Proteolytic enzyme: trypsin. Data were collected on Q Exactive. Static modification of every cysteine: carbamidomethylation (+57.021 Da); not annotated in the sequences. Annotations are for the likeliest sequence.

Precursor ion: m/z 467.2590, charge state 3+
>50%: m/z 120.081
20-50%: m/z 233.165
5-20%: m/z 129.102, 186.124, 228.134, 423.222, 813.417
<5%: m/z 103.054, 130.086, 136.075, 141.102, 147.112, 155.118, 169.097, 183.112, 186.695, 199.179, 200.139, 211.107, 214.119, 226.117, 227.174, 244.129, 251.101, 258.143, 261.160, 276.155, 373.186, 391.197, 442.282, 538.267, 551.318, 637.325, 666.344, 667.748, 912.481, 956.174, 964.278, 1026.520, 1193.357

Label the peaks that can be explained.
| m/z | ion |
|---|---|
| 120.08 | imm(F) |
| 129.10 | y1-H2O+ |
| 130.09 | y1-NH3+ |
| 147.11 | y1+ |
| 186.12 | NV-CO internal |
| 199.18 | IL-CO internal |
| 200.14 | LN-CO internal |
| 214.12 | NV internal |
| 227.17 | IL internal |
| 228.13 | LN internal |
| 233.17 | a2+ |
| 244.13 | DK internal |
| 258.14 | y2-H2O+ |
| 261.16 | b2+ |
| 276.16 | y2+ |
| 391.20 | FDK internal |
| 423.22 | y3+ |
| 538.27 | FDKF internal |
| 551.32 | y4+ |
| 666.34 | y5+ |
| 813.42 | y6+ |
| 912.48 | y7+ |
| 1026.52 | y8+ |

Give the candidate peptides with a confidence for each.
FILNVFDKFEK
How sure: very strong